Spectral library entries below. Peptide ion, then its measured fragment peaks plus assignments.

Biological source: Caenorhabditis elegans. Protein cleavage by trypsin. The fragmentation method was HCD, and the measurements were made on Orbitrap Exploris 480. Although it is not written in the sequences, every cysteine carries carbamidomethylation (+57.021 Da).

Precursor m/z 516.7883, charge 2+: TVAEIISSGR
120.08, 50
121.90, 6
127.05, 8
129.10, 64
130.09, 8
133.04, 7
136.08, 15
141.10, 7
147.11, 21
173.13, 100 (a2)
175.12, 27 (y1)
177.10, 30
185.16, 8
201.09, 9
201.12, 43 (b2)
202.08, 10
227.03, 6
261.15, 6
272.17, 26 (b3)
288.16, 7 (internal ISS)
288.20, 16
300.15, 12 (internal VAE)
302.14, 8 (y3-NH3)
315.16, 7
317.11, 23
340.16, 10
406.20, 7 (y4)
418.22, 15
449.57, 7
507.76, 8
519.29, 9 (y5)
536.32, 14
574.80, 7
618.32, 11
619.32, 15
632.36, 11 (y6)
651.35, 10
664.30, 28
731.40, 12
732.41, 37
738.38, 23
755.38, 9
761.42, 9 (y7)
827.38, 11
832.44, 34 (y8)
835.43, 22
918.48, 8
Assignment confidence: 99%